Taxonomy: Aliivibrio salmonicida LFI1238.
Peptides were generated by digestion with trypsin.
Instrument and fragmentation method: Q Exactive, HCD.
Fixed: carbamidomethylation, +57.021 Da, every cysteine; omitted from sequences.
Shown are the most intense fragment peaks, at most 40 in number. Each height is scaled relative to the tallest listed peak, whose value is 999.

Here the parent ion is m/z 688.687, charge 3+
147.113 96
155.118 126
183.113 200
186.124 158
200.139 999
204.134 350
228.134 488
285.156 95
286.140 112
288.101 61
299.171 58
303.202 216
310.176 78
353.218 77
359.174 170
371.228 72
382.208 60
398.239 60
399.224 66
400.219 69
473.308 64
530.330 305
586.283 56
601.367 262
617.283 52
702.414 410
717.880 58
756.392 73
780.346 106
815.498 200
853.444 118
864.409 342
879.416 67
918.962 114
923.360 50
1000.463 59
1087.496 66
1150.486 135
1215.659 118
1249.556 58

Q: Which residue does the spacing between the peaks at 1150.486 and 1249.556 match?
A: Taking the difference yields 99.070, in agreement with valine (V), residue mass 99.068.

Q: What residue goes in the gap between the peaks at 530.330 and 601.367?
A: The observed gap, 71.037, agrees with the residue mass of alanine (A), 71.037.

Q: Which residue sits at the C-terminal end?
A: Lysine, symbol K.

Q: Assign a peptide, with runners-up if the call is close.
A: NLMSSMGKGDEVLTAGGLVGK
Estimated confidence: very high, 99%

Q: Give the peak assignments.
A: y1 at 147.113; y2-H2O at 186.124; a2 at 200.139; y2 at 204.134; b2 at 228.134; internal AGGL at 299.171; y3 at 303.202; b3 at 359.174; y5 at 473.308; y6 at 530.330; y7 at 601.367; y8 at 702.414; y9 at 815.498; y18++ at 853.444; y19++ at 918.962; b11 at 1150.486; y13 at 1215.659; b12 at 1249.556
Apparently also in the isolation window: GFAHGFYVTSDEAEFVYK/3 at m/z 689.66, with y2 at 310.176; b6 at 617.283; y6 at 756.392; b7 at 780.346; b8 at 879.416; y8 at 1000.463; y9 at 1087.496